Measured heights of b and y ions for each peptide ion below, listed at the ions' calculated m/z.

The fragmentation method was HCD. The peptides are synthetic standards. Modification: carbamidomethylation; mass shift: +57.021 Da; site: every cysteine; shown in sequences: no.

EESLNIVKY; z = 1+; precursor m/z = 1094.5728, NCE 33
259.092 | 21 [b2]; 310.176 | 53 [y2]
346.124 | 39 [b3]; 409.245 | 26 [y3]
459.209 | 20 [b4]; 522.329 | 13 [y4]
573.251 | 100 [b5]; 636.372 | 19 [y5]
686.336 | 90 [b6]; 785.404 | 18 [b7]
836.488 | 11 [y7]; 913.499 | 3 [b8]
965.530 | 2 [y8]

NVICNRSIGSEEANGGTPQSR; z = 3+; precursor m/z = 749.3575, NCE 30
175.119 | 14 [y1]; 214.119 | 64 [b2]
244.135 | 9 [y4++]; 327.203 | 12 [b3]
487.262 | 51 [y4]; 551.277 | 7 [b10++]
588.310 | 14 [y5]; 645.331 | 20 [y6]
702.353 | 53 [y7]; 801.370 | 9 [b15++]
816.396 | 53 [y8]; 844.409 | 15 [b7]
880.405 | 13 [b17++]; 880.420 | 13 [y17++]
887.433 | 37 [y9]; 960.435 | 44 [y18++]
1014.515 | 13 [b9]; 1016.476 | 10 [y10]
1016.977 | 100 [y19++]; 1101.547 | 10 [b10]
1230.590 | 16 [b11]; 1359.632 | 9 [b12]

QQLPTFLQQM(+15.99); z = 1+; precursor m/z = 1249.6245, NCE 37
166.053 | 57 [y1]; 257.124 | 100 [b2]
294.112 | 28 [y2]; 370.208 | 53 [b3]
422.170 | 7 [y3]; 535.254 | 7 [y4]
715.377 | 20 [b6]

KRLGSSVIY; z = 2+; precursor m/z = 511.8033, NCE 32
182.081 | 35 [y1]; 285.203 | 2 [b2]
295.165 | 18 [y2]; 315.190 | 2 [b6++]
364.724 | 24 [b7++]; 421.266 | 9 [b8++]
455.309 | 2 [b4]; 542.341 | 4 [b5]
629.373 | 11 [b6]; 728.441 | 100 [b7]
841.525 | 26 [b8]

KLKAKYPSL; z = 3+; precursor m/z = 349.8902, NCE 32
132.102 | 100 [y1]; 219.134 | 26 [y2]
242.186 | 21 [b2]; 316.187 | 7 [y3]
366.742 | 20 [b6++]; 370.281 | 7 [b3]
415.268 | 9 [b7++]; 441.318 | 12 [b4]
458.784 | 6 [b8++]; 569.413 | 5 [b5]
732.477 | 18 [b6]